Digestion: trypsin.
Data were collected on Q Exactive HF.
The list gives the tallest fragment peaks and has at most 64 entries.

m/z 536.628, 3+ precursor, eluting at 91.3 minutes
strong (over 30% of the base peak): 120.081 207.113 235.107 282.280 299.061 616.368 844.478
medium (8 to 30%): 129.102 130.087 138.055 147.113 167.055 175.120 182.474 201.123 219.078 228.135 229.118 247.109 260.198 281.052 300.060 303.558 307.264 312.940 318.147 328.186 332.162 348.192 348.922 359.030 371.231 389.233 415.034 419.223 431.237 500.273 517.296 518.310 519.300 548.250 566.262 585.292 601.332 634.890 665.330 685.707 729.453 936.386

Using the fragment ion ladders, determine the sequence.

For the precursor at m/z 536.628 in charge state 3+, the neutral mass is 1606.862 Da.

Starting from water plus a proton (19.018), the y series reads from the C-terminus:
y1 147.113: +128.095 = K
y2 260.198: +113.085 = L/I
y3 389.233: +129.035 = E
y4 517.296: +128.063 = Q
y5 616.368: +99.072 = V
y6 729.453: +113.085 = L/I
y7 844.478: +115.025 = D
Subtracting the last y ion from MH+: 763.39 = a gap, left open

b series, N-terminal end first, starting from the mass of a proton (1.007):
b2 235.107: +234.100 = tentatively A + Y, or F + S, or H + P, order unknown
b3 348.192: +113.085 = L/I
b4 419.223: +71.031 = A
b5 566.262: +147.039 = M(+15.99)
b6 665.330: +99.068 = V

Between the cleavages of b 665.330 and y 844.478, by the precursor mass: 99.07 = V

Partial sequence: [234.100 Da]LAM(+15.99)VVDLVQELK. L stands for leucine or isoleucine, which have the same mass.

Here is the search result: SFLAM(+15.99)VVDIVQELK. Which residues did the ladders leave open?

Gap 234.100 -> SF (234.100)
Its calculated mass is 1606.864 Da, and the precursor gives 1606.862.

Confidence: 0.99
Annotated peaks: 120.081 = immonium F, 129.102 = y1-H2O, 130.087 = y1-NH3, 147.113 = y1, 201.123 = int. DI-CO, 207.113 = a2, 219.078 = int. AM(+15.99), 228.135 = int. VQ, 229.118 = int. DI, 235.107 = b2, 247.109 = int. M(+15.99)V, 260.198 = y2, 318.147 = int. AM(+15.99)V, 328.186 = int. VDI, 332.162 = int. LAM(+15.99), 348.192 = b3, 371.231 = y3-H2O, 389.233 = y3, 419.223 = b4, 500.273 = y4-NH3, 517.296 = y4, 548.250 = b5-H2O, 566.262 = b5, 601.332 = b6-CH4SO, 616.368 = y5, 665.330 = b6, 729.453 = y6, 844.478 = y7